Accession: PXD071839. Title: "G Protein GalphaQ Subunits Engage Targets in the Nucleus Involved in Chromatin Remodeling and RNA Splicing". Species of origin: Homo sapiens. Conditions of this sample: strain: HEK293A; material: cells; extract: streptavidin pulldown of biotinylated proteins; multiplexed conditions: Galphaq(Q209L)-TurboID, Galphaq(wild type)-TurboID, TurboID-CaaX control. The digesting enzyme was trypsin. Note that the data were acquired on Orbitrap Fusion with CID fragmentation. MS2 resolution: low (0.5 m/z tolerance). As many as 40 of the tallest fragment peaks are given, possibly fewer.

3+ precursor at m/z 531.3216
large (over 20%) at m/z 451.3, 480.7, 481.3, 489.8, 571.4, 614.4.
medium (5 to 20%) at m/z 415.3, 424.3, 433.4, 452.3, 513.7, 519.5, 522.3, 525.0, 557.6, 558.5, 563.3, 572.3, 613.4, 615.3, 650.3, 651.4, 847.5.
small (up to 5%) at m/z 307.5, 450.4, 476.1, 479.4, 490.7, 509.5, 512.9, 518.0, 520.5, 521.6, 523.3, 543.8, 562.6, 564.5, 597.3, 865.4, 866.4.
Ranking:
1) [TMTpro]-SSLVSSLYK[TMTpro], confident
Monoisotopic mass: 1590.9478 Da
Precursor error: -3.0 ppm
Explained intensity: 62%
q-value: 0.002
Precursor neutral mass: 1590.943 Da
Order not fixed by the main ion series: S1-S2, L3-S6
Peaks accounted for: b6-H2O++ (424.3), b6++ or y1-H2O+ (433.4), b2+ (479.4), b7-H2O++ (480.7), b7++ (489.8), y7++ (557.6), b8++ (571.4), y2-NH3+ (597.3), y2+ (614.4), y2+ iso1 (615.3), b6-H2O+ (847.5), b6+ (865.4)